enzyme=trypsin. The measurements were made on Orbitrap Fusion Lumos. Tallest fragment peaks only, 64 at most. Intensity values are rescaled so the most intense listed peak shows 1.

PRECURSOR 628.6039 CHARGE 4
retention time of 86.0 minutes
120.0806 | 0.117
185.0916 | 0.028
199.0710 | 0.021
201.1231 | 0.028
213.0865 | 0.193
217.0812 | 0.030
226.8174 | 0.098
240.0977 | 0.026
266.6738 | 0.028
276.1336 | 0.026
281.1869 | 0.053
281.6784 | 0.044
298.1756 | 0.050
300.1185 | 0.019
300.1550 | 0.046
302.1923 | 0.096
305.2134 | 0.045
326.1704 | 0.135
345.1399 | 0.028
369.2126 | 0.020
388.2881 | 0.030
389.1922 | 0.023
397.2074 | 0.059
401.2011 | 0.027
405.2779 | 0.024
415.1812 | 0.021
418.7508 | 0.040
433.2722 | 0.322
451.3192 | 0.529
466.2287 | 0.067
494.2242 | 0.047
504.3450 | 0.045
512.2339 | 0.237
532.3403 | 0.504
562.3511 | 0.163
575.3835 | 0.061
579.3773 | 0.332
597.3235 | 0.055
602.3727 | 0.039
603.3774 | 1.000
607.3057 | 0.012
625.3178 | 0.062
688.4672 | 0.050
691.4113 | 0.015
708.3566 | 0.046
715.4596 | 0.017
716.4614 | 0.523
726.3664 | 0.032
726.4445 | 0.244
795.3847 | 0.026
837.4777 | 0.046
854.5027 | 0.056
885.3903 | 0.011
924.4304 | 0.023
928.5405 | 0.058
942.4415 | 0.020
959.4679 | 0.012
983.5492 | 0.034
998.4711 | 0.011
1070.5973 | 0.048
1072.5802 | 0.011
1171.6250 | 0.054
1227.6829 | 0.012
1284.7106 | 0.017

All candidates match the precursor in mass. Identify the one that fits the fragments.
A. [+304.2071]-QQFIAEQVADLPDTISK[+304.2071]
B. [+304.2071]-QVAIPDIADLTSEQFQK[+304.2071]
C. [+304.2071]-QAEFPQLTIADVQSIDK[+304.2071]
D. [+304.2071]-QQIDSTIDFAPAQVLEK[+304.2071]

Answer: B ([+304.2071]-QVAIPDIADLTSEQFQK[+304.2071]). Counting the matched b and y ions gives 2 for A, 13 for B, 2 for C and 2 for D.

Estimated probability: 99%
Explained peaks: 120.0806: immonium F, 185.0916: int PD-CO, 199.0710: int SE-H2O, 213.0865: int PD, 217.0812: int SE, 276.1336: int QF, 281.6784: y_2-NH3++, 300.1550: int DIA, 305.2134: cleaved tag, 326.1704: int IPD, 345.1399: int SEQ, 397.2074: int AIPD, 401.2011: int ADLT, 405.2779: a_1+, 415.1812: int DIAD, 433.2722: b_1+, 451.3192: y_1+, 504.3450: a_2+, 512.2339: int PDIAD, 532.3403: b_2+, 562.3511: y_2-NH3+, 575.3835: a_3+, 579.3773: y_2+, 603.3774: b_3+, 625.3178: int PDIADL, 688.4672: a_4+, 716.4614: b_4+, 726.4445: y_3+, 837.4777: y_4-NH3+, 854.5027: y_4+, 928.5405: b_6+, 983.5492: y_5+, 1171.6250: y_7+, 1227.6829: b_9+, 1284.7106: y_8+